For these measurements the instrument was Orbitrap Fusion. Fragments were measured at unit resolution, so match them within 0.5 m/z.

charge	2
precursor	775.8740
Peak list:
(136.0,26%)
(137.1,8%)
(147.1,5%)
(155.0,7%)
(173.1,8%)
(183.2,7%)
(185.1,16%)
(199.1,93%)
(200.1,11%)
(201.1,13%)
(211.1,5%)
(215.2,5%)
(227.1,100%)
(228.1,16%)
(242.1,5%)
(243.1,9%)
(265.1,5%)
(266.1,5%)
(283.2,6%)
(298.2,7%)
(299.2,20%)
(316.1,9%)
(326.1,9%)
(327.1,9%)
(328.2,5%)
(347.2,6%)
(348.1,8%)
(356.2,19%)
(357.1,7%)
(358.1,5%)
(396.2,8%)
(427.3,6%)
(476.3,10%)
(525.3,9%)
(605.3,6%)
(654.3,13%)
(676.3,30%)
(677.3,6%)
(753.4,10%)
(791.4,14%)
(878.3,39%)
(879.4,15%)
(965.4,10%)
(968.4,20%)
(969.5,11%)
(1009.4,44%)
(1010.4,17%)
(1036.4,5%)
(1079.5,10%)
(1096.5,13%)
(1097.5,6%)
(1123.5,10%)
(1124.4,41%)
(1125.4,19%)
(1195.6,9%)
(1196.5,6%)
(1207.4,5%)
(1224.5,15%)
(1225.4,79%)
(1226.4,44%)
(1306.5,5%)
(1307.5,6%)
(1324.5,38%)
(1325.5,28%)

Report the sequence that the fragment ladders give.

Precursor: m/z 775.8740; charge: 2+; neutral mass: 1549.733 Da.

Starting from water plus a proton (19.018), the y series reads from the C-terminus:
y(n) 185.1: +166.1 = a stretch of undetermined residues
y(n) 348.1: +163.0 = Y
y(n) 476.3: +128.2 = K/Q
y(n) 605.3: +129.0 = E
y(n) 676.3: +71.0 = A
y(n) 791.4: +115.1 = D
y(n) 878.3: +86.9 = S
y(n) 1009.4: +131.1 = M
y(n) 1124.4: +115.0 = D
y(n) 1225.4: +101.0 = T
y(n) 1324.5: +99.1 = V
From the last y ion up to MH+: 226.2 = a gap that fits E + P, or L/I + L/I (order open)

b-ion series, N-terminus onward, starting at 1.007 (a proton):
b2 227.1: +226.1 = a gap that fits E + P, or L/I + L/I (order open)
b3 326.1: +99.0 = V
b4 427.3: +101.2 = T

Sequence with mass gaps: <226.1>VTDMSDAE(K/Q)Y<166.1>.

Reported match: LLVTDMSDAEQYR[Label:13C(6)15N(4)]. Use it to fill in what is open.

226.1: LL, 226.168 by calculation
166.1: R[Label:13C(6)15N(4)], 166.109 by calculation
Calculated mass 1549.732 Da; observed 1549.733 Da.

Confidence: almost certain, 99%
Explained peaks: 227.1 b2+ | 199.1 a2+ | 1225.4 y10+ | 1226.4 y10+ isotope | 1009.4 y8+ | 1124.4 y9+ | 878.3 y7+ | 1324.5 y11+ | 676.3 y5+ | 1325.5 y11+ isotope | 136.0 Imm-Y | 1125.4 y9+ isotope | 1010.4 y8+ isotope | 185.1 y1+ | 879.4 y7+ isotope | 791.4 y6+ | 476.3 y3+ | 326.1 b3+ | 525.3 b5-NH3+ | 348.1 y2+ | 396.2 y6++ | 298.2 a3+ | 677.3 y5+ isotope | 427.3 b4+ | 1307.5 y11-NH3+ | 605.3 y4+ | 1207.4 y10-H2O+ | 1306.5 y11-H2O+